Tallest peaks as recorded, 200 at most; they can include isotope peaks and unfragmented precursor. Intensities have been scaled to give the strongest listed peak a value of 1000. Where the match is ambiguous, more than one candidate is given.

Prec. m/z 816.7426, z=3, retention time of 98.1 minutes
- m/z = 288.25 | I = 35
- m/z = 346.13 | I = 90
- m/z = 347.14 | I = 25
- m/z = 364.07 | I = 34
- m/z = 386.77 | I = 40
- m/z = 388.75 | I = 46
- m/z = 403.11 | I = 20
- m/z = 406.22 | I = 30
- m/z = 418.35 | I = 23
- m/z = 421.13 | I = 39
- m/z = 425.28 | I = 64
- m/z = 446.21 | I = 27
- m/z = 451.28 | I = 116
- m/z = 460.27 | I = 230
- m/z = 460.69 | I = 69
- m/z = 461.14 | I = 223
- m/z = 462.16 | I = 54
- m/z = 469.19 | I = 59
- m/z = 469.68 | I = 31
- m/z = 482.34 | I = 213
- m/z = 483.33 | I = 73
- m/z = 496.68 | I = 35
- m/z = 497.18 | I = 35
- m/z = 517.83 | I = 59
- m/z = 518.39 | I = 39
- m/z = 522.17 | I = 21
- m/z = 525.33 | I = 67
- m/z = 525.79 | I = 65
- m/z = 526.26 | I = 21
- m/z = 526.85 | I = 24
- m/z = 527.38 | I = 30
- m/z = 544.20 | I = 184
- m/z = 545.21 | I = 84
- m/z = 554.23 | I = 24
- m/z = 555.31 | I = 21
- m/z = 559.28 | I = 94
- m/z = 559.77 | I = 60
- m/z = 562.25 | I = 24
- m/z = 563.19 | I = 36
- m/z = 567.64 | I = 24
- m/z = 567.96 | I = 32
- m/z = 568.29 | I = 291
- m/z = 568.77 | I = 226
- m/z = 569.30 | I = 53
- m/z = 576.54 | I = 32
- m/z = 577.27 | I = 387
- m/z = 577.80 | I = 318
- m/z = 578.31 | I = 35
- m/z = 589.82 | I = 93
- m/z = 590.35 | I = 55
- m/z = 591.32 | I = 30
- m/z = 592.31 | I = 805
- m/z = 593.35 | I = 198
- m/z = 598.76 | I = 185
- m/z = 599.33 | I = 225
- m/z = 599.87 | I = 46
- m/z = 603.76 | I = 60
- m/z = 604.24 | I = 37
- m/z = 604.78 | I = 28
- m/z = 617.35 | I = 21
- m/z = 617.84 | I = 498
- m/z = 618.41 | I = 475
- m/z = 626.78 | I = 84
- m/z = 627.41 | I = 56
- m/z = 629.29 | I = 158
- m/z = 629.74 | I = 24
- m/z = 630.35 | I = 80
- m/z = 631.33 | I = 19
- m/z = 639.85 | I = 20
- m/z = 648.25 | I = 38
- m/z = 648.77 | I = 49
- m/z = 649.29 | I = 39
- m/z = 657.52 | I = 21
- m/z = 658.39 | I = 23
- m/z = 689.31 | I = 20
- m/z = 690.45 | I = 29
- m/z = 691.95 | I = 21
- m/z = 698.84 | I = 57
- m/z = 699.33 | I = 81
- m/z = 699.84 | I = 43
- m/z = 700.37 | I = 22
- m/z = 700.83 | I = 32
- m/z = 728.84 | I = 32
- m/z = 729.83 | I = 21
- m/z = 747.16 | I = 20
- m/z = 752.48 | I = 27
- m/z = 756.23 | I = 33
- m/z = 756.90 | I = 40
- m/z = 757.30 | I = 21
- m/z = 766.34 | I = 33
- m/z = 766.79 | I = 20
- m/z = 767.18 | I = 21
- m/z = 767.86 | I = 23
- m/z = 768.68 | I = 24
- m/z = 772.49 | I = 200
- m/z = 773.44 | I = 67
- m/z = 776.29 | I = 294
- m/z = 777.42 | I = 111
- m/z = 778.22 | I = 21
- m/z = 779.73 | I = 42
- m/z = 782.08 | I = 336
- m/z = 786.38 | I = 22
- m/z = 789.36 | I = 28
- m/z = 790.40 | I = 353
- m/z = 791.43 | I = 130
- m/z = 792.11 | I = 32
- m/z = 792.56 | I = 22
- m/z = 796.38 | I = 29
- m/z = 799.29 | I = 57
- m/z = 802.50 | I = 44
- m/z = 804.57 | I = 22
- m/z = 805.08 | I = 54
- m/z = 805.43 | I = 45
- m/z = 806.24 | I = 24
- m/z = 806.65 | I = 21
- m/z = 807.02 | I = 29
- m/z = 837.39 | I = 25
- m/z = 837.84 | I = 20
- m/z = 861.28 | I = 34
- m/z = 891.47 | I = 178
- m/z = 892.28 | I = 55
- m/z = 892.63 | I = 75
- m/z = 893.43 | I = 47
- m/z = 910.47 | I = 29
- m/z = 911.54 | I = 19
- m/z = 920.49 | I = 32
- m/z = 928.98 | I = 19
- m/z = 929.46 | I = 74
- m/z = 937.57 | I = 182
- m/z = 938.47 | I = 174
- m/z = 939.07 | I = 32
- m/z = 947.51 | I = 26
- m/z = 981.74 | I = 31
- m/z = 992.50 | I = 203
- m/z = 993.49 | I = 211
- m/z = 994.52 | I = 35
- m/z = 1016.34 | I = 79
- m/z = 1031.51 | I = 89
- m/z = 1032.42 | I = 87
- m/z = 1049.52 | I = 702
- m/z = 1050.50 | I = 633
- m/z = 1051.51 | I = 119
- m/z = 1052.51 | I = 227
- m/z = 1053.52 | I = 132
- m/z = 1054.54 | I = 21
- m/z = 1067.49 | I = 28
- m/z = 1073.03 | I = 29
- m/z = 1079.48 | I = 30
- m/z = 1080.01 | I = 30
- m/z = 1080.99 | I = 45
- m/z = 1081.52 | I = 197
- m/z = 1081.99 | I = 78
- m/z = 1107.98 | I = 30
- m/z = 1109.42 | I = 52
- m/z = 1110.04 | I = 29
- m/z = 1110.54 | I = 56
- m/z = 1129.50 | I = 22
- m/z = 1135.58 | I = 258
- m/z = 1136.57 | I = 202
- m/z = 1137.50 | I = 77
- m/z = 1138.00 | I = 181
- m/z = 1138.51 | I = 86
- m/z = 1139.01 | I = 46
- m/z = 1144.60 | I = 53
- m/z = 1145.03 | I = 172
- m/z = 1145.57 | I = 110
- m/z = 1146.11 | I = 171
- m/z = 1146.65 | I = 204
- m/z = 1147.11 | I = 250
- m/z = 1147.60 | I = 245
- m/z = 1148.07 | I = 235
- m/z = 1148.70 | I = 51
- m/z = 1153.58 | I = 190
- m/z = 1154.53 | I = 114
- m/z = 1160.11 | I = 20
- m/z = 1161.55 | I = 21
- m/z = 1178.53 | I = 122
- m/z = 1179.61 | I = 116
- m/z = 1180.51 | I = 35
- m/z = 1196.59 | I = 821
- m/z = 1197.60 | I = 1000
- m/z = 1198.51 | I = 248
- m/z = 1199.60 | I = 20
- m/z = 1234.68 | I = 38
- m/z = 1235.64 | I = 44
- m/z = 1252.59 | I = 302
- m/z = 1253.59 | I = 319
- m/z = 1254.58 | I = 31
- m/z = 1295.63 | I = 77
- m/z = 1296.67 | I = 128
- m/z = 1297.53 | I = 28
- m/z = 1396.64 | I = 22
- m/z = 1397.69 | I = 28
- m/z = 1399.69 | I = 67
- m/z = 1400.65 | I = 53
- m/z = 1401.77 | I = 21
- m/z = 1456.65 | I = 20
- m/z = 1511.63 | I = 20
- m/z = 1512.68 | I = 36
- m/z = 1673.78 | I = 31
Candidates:
1. [+304.2071]-TGEPTFDTVFGTDFFGHLR, confident
Mods: a TMTpro tag on the N-terminus; Formula: C107[13C]7H163N25[15N]2O33; Monoisotopic mass: 2447.2082 Da; Precursor mass error: -0.9 ppm; Share of listed intensity explained: 42%; Cleavages seen: 18 of 18; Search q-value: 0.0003; Source protein: O-methyltransferase, family 2 (KY5_6801, A0A291QJB7); Protein's organism: Streptomyces formicae; Observed mass: 2447.206 Da
Fragment ions: 288.25 [y2] | 406.22 [b1] | 425.28 [y3] | 482.34 [y4] | 483.33 [y4 13C] | 577.27 [b8(2+)] | 589.82 [y10-H2O(2+)] | 592.31 [b3] | 593.35 [b3 13C] | 598.76 [y10(2+)] | 617.84 [b9-H2O(2+)] | 626.78 [b9(2+)] | 629.29 [y5] | 689.31 [b4] | 699.33 [y12(2+)] | 772.49 [b5-H2O] | 773.44 [b5-H2O 13C] | 776.29 [y6] | 777.42 [y6 13C] | 790.40 [b5] | 791.43 [b5 13C] | 891.47 [y7] | 892.28 [y7 13C] | 937.57 [b6] | 992.50 [y8] | 993.49 [y17(2+)] | 1031.51 [y9-H2O] | 1049.52 [y9] | 1052.51 [b7] | 1053.52 [b7 13C] | 1135.58 [b8-H2O] | 1136.57 [b8-H2O 13C] | 1138.00 [b18(2+)] | 1153.58 [b8] | 1154.53 [b8 13C] | 1178.53 [y10-H2O] | 1196.59 [y10] | 1252.59 [b9] | 1295.63 [y11] | 1396.64 [y12] | 1399.69 [b10] | 1400.65 [b10 13C] | 1456.65 [b11] | 1511.63 [y13]

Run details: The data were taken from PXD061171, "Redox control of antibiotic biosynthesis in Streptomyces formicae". The biological material was derived from Streptomyces formicae. The enzyme used for digestion was trypsin. Data were collected with CID fragmentation on Orbitrap Eclipse. Fragment masses are of low resolution, good to about 0.5 m/z.